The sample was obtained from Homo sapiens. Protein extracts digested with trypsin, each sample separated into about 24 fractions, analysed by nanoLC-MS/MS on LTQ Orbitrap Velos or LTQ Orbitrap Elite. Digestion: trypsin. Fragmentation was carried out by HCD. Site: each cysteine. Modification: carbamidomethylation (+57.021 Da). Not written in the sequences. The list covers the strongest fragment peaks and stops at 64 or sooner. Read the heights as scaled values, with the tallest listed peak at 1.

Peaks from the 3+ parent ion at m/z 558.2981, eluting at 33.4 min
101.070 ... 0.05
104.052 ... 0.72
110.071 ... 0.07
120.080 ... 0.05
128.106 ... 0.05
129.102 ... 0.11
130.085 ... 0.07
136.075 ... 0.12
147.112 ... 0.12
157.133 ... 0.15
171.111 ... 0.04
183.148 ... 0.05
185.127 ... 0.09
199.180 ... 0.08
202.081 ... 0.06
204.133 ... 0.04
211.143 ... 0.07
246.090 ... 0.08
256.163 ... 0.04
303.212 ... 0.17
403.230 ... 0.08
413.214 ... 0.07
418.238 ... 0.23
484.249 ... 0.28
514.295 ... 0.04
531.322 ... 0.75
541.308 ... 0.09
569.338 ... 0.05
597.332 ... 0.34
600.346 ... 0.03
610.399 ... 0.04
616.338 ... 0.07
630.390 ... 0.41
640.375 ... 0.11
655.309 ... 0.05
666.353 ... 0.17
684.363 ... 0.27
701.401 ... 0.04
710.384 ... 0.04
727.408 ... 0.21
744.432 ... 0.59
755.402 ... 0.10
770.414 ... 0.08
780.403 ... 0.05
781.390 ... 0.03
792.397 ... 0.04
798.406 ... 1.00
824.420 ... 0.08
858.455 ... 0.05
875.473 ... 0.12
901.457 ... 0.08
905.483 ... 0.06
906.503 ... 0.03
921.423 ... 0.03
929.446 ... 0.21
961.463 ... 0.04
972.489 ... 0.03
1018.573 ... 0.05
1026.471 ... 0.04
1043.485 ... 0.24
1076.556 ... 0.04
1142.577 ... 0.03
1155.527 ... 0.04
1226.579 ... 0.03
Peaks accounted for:
ion	m/z
y1 +K	147.112
y2 +R	303.212
y3 +D	418.238
y4 +I	531.322
y5 +V	630.390
y6 +N	744.432
y7 +M	875.473
y9 +SN	1076.556
b3 +[Acetyl]-DRV	413.214
b4 +A	484.249
b5 +L	597.332
b6 +S	684.363
b7 +N	798.406
b8 +M	929.446
b9 +N	1043.485
y1-H2O	129.102
y1-NH3	130.085
y4-NH3	514.295
y6-NH3	727.408
y8-NH3	972.489
b6-H2O	666.353
b7-H2O	780.403
b9-NH3	1026.471
a5	569.338
a7	770.414
a8	901.457
internal-AL-CO	157.133
internal-VA	171.111
internal-AL	185.127
internal-SN	202.081
internal-NM	246.090
immonium M	104.052
Plausible peptides:
1. [Acetyl]-DRVALSNMNVIDRK 99%
Modifications: acetylation on the N-terminus
Chemical formula: C69H121N23O23S
Calculated mass: 1671.8726 Da
Share of listed intensity explained: 79%
Cleavages seen: 11 of 13
Neutral mass: 1671.872 Da